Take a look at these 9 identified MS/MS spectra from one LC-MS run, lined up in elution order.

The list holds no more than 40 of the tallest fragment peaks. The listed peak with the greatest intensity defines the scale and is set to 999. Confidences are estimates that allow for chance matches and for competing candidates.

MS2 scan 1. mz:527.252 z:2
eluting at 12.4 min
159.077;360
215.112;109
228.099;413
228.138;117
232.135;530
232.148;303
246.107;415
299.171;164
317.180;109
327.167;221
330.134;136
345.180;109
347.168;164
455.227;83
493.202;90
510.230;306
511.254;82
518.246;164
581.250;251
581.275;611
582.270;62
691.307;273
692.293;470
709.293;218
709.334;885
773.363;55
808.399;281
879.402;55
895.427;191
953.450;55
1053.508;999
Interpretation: TGSVQAYDGR
Certainty: 99%
Peak annotations: 347.168 = y3+ +DGR; 510.230 = y4+ +Y; 581.275 = y5+ +A; 709.334 = y6+ +Q; 808.399 = y7+ +V; 895.427 = y8+ +S; 159.077 = b2+ +TG; 246.107 = b3+ +S; 345.180 = b4+ +V; 879.402 = b9+; 215.112 = y2-NH3+; 493.202 = y4-NH3+; 691.307 = y6-H2O+; 692.293 = y6-NH3+; 228.099 = b3-H2O+; 327.167 = b4-H2O+; 455.227 = b5-H2O+; 518.246 = precursor-H2O++; 1053.508 = precursor+; 299.171 = int VQA

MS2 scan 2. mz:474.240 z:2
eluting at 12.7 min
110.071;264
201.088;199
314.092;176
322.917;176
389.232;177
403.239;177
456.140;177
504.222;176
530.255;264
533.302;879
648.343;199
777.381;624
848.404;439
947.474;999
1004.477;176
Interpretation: VAEDSLASR
Certainty: 99%
Peak annotations: 533.302 = y5+; 648.343 = y6+ +D; 777.381 = y7+ +E; 848.404 = y8+ +A; 947.474 = precursor+; 201.088 = int AE

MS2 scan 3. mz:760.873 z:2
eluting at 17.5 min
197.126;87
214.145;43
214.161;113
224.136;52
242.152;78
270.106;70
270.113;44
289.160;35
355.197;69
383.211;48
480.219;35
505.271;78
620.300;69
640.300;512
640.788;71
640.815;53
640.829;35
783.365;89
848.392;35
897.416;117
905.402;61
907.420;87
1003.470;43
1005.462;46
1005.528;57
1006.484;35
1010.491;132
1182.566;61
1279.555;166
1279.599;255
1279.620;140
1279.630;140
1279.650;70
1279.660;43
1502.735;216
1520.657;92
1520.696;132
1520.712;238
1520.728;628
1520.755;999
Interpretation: QLPGDINYDATTGR
Certainty: 90%
Peak annotations: 505.271 = y5+; 620.300 = y6+ +D; 783.365 = y7+ +Y; 897.416 = y8+ +N; 1010.491 = y9+ +I; 1279.599 = y12+ +PGD; 640.300 = y12++; 242.152 = b2+ +QL; 224.136 = b2-H2O+; 1520.728 = precursor+

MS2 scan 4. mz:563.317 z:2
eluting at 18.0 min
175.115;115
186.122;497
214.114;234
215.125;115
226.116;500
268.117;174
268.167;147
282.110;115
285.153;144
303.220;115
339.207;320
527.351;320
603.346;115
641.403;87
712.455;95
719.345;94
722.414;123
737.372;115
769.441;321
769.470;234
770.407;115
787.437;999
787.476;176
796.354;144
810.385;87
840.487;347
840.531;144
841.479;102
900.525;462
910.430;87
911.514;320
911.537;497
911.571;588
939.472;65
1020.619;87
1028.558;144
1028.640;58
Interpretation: PQLPSTVLDR
Certainty: 90%
Peak annotations: 603.346 = y5+; 787.437 = y7+ +PS; 900.525 = y8+ +L; 1028.558 = y9+ +Q; 226.116 = b2+ +PQ; 339.207 = b3+ +L; 770.407 = y7-NH3+

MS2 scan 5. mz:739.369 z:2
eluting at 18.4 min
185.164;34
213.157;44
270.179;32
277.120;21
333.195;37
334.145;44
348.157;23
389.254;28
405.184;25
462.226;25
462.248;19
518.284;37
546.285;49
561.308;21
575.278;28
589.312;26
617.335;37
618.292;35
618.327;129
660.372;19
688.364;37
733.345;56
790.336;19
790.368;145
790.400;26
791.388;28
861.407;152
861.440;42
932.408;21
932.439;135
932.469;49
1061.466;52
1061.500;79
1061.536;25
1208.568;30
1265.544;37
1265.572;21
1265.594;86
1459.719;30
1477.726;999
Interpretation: LVGFEAAGDGVETGR
Certainty: 99%
Peak annotations: 462.226 = y4+; 561.308 = y5+ +V; 618.327 = y6+ +G; 733.345 = y7+ +D; 790.368 = y8+ +G; 861.407 = y9+ +A; 932.439 = y10+ +A; 1061.500 = y11+ +E; 1208.568 = y12+ +F; 1265.572 = y13+ +G; 213.157 = b2+ +LV; 270.179 = b3+ +G; 546.285 = b5+ +FE; 617.335 = b6+ +A; 688.364 = b7+ +A; 185.164 = a2+; 660.372 = a7+; 1477.726 = precursor+; 348.157 = int FEA

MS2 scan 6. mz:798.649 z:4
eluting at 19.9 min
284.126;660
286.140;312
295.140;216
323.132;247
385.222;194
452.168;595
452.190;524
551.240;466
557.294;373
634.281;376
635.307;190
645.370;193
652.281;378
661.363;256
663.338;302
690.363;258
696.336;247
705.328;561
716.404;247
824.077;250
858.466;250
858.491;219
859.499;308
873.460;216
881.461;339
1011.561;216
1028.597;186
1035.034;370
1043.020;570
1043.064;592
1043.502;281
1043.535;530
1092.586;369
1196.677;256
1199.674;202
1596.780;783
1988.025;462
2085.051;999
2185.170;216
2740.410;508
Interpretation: (pyro)-QGPGEVTAGDIVPPAGVTVHNPGM(ox)HIATLNDK
Certainty: 90%
Peak annotations: 661.363 = y6+; 1988.025 = y19+; 663.338 = y19+++; 2085.051 = y20+ +P; 1043.020 = y20++; 1092.586 = y21++ +V; 2740.410 = y27+; 323.132 = b4+; 551.240 = b6+ +EV; 652.281 = b7+ +T; 634.281 = b7-H2O+; 705.328 = b8-H2O+; 295.140 = a4+; 286.140 = int GEV

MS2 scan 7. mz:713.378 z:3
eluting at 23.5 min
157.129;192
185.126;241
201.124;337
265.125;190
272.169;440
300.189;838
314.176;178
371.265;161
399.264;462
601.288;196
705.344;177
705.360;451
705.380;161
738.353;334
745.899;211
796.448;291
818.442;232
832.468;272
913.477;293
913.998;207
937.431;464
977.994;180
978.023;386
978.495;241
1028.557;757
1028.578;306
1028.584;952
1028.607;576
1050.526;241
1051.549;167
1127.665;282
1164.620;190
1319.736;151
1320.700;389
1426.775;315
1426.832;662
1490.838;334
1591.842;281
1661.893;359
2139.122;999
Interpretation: ALEYATGLGVLIAQHAEEPR
Certainty: 90%
Peak annotations: 272.169 = y2+ +PR; 601.288 = y5+ +AEE; 738.353 = y6+ +H; 937.431 = y8+ +AQ; 1050.526 = y9+ +I; 1661.893 = y16+; 185.126 = b2+ +AL; 314.176 = b3+ +E; 1591.842 = b16-NH3+

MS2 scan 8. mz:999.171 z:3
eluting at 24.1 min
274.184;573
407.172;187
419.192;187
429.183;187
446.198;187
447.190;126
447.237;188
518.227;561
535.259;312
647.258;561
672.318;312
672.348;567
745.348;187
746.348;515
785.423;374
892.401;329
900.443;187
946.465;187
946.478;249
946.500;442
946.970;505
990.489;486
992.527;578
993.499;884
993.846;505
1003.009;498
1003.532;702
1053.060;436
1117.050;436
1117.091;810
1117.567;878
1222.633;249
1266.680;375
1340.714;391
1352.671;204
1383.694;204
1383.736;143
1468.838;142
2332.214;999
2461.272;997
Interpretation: QTSFAEVEVLPVVETTDHIDIPEGDVR
Certainty: 90%
Peak annotations: 274.184 = y2+ +VR; 672.318 = y6+; 785.423 = y7+ +I; 900.443 = y8+ +D; 946.478 = y17++; 1003.009 = y18++ +L; 1117.091 = y20++ +EV; 2332.214 = y21+ +V; 2461.272 = y22+ +E; 1383.694 = y25++ +SFA; 535.259 = b5+; 892.401 = b8+ +EVE; 1222.633 = y22-NH3++; 446.198 = b4-H2O+; 447.190 = b4-NH3+; 518.227 = b5-NH3+; 647.258 = b6-NH3+; 745.348 = b7-H2O+; 746.348 = b7-NH3+; 1352.671 = b25-H2O++; 993.499 = precursor-NH3+++

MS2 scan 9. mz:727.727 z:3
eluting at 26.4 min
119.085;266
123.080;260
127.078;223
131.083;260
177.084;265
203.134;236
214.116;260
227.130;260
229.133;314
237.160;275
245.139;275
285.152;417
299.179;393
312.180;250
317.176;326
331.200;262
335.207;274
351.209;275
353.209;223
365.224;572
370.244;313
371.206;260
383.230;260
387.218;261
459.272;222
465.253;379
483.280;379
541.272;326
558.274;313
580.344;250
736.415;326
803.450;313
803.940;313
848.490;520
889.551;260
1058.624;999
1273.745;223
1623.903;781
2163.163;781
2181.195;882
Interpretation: VNALC(cam)PGPVNTPLLQELFAK
Certainty: 90%
Peak annotations: 365.224 = y3+ +FAK; 848.490 = y7+; 1058.624 = y9+ +PL; 580.344 = y10++ +T; 1623.903 = y15+; 214.116 = b2+ +VN; 285.152 = b3+ +A; 558.274 = b5+ +LC(cam); 803.450 = y15-H2O++; 803.940 = y15-NH3++

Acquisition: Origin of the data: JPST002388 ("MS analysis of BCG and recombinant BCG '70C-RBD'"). The study checks expression of a recombinant fusion protein (MPB70 C-terminal region with the SARS-CoV-2 spike receptor-binding domain) in Mycobacterium bovis BCG. Culture filtrate and cell lysate of parental BCG and recombinant BCG 70C-RBD were separated by SDS-PAGE, and bands near 40 and 60 kDa were analysed by LC-MS/MS. Recorded for this sample: organism: Mycobacterium bovis BCG; medium: Sauton medium; extract: SDS-PAGE gel band, in-gel trypsin digest. Peptides were generated by digestion with trypsin. The mass spectrometer was TripleTOF 5600.